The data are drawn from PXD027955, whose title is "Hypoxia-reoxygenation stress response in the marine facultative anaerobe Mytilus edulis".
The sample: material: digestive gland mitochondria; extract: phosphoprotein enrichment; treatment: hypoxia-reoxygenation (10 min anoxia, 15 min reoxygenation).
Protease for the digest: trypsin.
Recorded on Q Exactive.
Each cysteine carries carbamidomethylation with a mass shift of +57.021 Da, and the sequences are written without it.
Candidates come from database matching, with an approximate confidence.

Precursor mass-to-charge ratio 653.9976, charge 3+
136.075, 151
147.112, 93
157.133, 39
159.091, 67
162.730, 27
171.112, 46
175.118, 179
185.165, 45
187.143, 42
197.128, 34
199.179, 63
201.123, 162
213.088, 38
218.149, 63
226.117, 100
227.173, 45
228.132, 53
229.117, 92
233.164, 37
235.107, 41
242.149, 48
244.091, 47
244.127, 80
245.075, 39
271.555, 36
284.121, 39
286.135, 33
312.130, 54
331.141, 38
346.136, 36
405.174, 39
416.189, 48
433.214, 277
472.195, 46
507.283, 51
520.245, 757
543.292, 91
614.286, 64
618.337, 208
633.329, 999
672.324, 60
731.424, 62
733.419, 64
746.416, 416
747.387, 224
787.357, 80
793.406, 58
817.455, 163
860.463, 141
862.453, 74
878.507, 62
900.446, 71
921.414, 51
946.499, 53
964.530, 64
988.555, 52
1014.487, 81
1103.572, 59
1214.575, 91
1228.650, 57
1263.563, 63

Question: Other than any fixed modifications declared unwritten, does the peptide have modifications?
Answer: No, nothing to report.

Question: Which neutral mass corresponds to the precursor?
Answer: Applying (m/z − 1.00728) × 3 yields 1958.971 Da.

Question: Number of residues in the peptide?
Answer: Residues: 17.

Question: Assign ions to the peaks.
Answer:
- 175.118: y1 +R
- 433.214: y4 +SGN
- 520.245: y5 +S
- 633.329: y6 +I
- 746.416: y7 +I
- 817.455: y8 +A
- 946.499: y9 +E
- 244.127: b2 +DK
- 543.292: b4 +WI
- 672.324: b5 +E
- 787.357: b6 +D
- 900.446: b7 +L
- 1014.487: b8 +N
- 1214.575: b10 +EA
- 416.189: y4-NH3
- 226.117: b2-H2O
- 199.179: int. II-CO
- 201.123: int. IS
- 227.173: int. II
- 228.132: int. LN
- 229.117: int. DL
- 244.091: int. NE
- 245.075: int. ED
- 346.136: int. SSGN
- 159.091: imm W

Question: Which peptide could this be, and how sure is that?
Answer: DKWIEDLNEAIISSGNR - almost certain

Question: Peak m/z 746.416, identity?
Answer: The ion y7 gives the peak at m/z 746.416; it corresponds to the last 7 residues (IISSGNR), charge 1+.

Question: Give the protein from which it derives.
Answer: FARP2 (MEDL_32706, A0A8S3SE99), residues 361 to 377.